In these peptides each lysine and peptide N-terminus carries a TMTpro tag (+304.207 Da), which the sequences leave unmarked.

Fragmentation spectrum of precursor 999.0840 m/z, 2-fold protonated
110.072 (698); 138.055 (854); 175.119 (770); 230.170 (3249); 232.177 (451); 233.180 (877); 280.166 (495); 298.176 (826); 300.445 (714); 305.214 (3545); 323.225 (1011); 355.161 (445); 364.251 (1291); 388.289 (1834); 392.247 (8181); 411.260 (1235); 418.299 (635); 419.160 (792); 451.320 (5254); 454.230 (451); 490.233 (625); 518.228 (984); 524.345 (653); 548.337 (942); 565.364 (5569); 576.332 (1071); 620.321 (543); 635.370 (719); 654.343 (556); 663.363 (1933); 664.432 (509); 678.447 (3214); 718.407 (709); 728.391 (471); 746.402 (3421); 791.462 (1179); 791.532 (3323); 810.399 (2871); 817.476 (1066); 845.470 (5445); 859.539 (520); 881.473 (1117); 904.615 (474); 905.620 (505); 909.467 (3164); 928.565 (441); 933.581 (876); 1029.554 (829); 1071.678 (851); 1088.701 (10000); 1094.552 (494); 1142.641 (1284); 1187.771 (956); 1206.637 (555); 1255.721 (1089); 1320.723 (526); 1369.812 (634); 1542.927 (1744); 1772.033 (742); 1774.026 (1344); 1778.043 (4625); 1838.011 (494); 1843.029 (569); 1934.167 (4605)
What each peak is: 280.166 internal-PSI-18, 298.176 internal-PSI, 305.214 cleaved tag, 364.251 a(1), 392.247 b(1), 411.260 internal-PSIL, 419.160 internal-PSSM[Oxidation], 451.320 y(1), 518.228 internal-PSSM[Oxidation]V, 524.345 internal-PSILI, 548.337 a(3), 565.364 y(2), 576.332 b(3), 635.370 a(4), 663.363 b(4), 678.447 y(3), 746.402 b(5)-64, 791.532 y(4), 810.399 b(5), 845.470 b(6)-64, 881.473 a(6), 904.615 y(5), 905.620 y(5) M+1, 909.467 b(6), 1029.554 b(8)-64, 1071.678 y(7)-17, 1088.701 y(7), 1142.641 b(9)-64, 1187.771 y(8), 1206.637 b(9), 1255.721 b(10)-64
Best hit: SPSSM[Oxidation]VPSILINK, 99%
PTMs: oxidation on M5; Monoisotopic mass: 1996.1524 Da; Error: +0.5 ppm; Matched intensity: 67%; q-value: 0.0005; Protein: Glutathione hydrolase 5 proenzyme (GGT5, P36269); Protein positions: 467-479; Species: Homo sapiens; Precursor neutral mass: 1996.153 Da

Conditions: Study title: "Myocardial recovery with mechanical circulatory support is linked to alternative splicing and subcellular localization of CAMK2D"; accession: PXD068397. Organism(s): Homo sapiens. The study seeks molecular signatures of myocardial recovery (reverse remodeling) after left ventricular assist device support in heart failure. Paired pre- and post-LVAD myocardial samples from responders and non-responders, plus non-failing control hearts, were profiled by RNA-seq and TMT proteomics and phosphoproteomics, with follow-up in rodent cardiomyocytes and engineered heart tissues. Digestion of the proteins employed trypsin. Run on Q Exactive HF-X. The peak lists were processed by MaxQuant, which moves fragments of known charge to their 1+ m/z.